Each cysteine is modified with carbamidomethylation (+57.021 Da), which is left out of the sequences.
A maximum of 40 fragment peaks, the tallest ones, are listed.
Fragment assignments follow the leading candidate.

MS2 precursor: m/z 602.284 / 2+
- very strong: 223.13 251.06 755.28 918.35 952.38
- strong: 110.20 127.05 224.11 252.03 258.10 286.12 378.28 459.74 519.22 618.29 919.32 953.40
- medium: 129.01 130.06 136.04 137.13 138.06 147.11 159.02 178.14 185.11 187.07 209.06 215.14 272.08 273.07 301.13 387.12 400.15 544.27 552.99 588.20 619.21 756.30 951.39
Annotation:
| m/z | ion |
|---|---|
| 185.11 | y1 |
| 272.08 | y2 |
| 519.22 | y4 |
| 618.29 | y5 |
| 755.28 | y6 |
| 378.28 | y6²⁺ |
| 918.35 | y7 |
| 459.74 | y7²⁺ |
| 552.99 | y8²⁺ |
| 286.12 | b2 |
| 258.10 | a2 |
| 136.04 | Imm-Y |
| 159.02 | Imm-W |
| 619.21 | y5 M+1 |
| 756.30 | y6 M+1 |
| 919.32 | y7 M+1 |
Ranked matches:
  VWYHVCSSR[Label:13C(6)15N(4)] (99%)
PTMs: a heavy SILAC label on R9; Theoretical neutral mass: 1202.5530 Da; Organism: Homo sapiens; Measured neutral mass: 1202.553 Da; Order not fixed by the main ion series: C6-S7

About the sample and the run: organism=Homo sapiens. Note that the instrument was Orbitrap Fusion. Fragment m/z values are accurate only to about 0.5.